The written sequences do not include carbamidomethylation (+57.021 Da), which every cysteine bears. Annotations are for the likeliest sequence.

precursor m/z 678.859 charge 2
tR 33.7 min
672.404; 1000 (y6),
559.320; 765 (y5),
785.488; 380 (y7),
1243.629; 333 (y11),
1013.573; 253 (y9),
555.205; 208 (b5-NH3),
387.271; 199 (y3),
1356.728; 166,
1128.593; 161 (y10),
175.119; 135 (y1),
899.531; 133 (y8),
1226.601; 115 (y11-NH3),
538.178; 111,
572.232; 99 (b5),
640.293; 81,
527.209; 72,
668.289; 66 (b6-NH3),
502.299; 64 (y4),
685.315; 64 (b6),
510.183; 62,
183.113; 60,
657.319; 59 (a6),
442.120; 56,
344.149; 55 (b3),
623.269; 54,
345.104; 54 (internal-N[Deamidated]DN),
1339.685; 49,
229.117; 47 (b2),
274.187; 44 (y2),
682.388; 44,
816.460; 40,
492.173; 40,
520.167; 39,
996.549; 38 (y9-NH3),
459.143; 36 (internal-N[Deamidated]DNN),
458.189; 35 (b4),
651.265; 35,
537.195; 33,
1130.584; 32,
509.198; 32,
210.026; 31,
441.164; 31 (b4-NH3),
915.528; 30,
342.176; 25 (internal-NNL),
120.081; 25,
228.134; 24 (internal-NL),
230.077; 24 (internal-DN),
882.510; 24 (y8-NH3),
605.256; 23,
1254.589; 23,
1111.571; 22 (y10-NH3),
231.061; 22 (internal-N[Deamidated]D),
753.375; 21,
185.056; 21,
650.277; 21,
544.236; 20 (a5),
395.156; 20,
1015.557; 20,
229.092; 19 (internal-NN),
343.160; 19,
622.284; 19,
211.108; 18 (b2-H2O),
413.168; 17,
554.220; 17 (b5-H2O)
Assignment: LN[Deamidated]DNNLLGDLVR - 99%
Elemental formula: C57H97N17O21 | Calculated mass: 1355.7045 Da | Matched intensity: 78% | Bond coverage: 11 of 11 | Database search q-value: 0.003 | Organism: Acanthamoeba castellanii | Observed mass: 1355.703 Da | Order taken from the database: none

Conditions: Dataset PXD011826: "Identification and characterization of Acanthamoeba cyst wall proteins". Sample origin: Acanthamoeba castellanii str. Neff. Digestion: trypsin.